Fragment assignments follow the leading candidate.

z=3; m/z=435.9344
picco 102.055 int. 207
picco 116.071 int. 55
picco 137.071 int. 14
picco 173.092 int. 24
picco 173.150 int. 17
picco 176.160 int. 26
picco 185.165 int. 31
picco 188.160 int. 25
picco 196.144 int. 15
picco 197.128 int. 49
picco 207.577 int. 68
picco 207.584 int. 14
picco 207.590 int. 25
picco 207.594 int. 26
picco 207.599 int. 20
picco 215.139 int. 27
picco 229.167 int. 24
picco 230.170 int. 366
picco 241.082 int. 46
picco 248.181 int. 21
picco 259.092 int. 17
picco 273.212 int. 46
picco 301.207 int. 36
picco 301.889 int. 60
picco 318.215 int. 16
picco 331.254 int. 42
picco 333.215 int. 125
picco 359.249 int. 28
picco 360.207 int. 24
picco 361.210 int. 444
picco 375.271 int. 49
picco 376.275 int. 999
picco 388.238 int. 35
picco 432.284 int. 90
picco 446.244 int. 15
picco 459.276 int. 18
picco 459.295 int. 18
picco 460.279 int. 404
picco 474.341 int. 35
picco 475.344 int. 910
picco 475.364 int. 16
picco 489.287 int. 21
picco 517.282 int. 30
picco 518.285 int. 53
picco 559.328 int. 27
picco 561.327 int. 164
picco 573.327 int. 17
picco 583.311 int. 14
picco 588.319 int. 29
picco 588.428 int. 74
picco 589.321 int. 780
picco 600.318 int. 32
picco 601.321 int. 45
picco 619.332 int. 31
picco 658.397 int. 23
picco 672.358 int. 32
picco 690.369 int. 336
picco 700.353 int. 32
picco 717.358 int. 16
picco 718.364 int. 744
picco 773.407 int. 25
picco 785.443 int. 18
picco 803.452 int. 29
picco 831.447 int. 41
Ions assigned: 376.275 y1 +K[TMT6plex]; 475.344 y2 +V; 588.428 y3 +I; 361.210 b1 +[TMT6plex]-M; 460.279 b2 +V; 589.321 b3 +E; 718.364 b4 +E; 831.447 b5 +I; 359.249 y1-NH3; 700.353 b4-H2O; 333.215 a1; 432.284 a2; 561.327 a3; 690.369 a4; 803.452 a5; 241.082 internal EE-H2O; 259.092 internal EE; 102.055 imm E; 230.170 whole tag
Suggested sequence: [TMT6plex]-MVEEIVK[TMT6plex]
Match probability: 99%
PTMs: a TMT 6/10/11-plex tag on the N-terminus and a TMT 6/10/11-plex tag on K7
Elemental formula: C53[13C]8H106N10[15N]2O16S
Theoretical neutral mass: 1304.7780 Da
Precursor error: +2.6 ppm
Protein: Fibrinogen gamma chain (Fgg, Q8VCM7)
Residues: 114-120
Taxon: Mus musculus
Precursor neutral mass: 1304.781 Da

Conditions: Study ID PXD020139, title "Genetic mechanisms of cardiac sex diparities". The material is from Mus musculus. Experimental condition: material: heart; mixed conditions: sexes and strains or genotypes in one TMT set; fraction: 3. Proteins were proteolysed with trypsin. Note that the data were acquired on Q Exactive HF with HCD fragmentation.